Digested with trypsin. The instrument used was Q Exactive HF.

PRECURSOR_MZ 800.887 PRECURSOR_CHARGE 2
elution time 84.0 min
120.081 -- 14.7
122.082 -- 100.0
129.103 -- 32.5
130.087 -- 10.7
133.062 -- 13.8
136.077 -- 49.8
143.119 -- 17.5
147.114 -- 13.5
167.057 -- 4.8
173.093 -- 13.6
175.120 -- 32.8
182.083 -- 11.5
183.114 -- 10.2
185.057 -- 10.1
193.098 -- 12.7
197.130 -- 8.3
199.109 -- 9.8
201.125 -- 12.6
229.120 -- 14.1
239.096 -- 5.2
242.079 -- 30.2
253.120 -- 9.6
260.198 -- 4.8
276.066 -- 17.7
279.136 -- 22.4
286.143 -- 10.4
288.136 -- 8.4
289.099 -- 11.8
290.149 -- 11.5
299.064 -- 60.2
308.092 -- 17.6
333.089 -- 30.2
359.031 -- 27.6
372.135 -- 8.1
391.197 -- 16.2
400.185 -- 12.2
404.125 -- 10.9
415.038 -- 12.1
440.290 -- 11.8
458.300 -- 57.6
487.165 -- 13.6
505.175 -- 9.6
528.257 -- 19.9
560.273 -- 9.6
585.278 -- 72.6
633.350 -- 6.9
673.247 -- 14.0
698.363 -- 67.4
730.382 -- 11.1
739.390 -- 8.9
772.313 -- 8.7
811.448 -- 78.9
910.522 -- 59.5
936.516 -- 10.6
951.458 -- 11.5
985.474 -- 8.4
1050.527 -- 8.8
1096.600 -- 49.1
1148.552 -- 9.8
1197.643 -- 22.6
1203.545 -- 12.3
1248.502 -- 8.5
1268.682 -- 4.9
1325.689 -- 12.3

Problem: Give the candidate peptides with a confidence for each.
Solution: DC[Carbamidomethyl]GATWVILGHSER 99%

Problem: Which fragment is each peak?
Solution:
173.093 int AT
175.120 y1
276.066 b2
288.136 int TW
289.099 int C[Carbamidomethyl]GA
333.089 b3
391.197 y3
404.125 b4
487.165 b5-H2O
505.175 b5
528.257 y4
585.278 y5
673.247 b6-H2O
698.363 y6
772.313 b7-H2O
811.448 y7
910.522 y8
1096.600 y9
1197.643 y10
1268.682 y11

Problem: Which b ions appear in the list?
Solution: b2, b3, b4 and b5.

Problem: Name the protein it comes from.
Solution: Triosephosphate isomerase (A0A4D5S3E7, Ixodes scapularis), residues 159 to 172 (other genes whose proteins hold it: 1).

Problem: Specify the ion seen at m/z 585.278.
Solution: Identity of m/z 585.278: y5 - the last 5 residues (GHSER), charge 1+.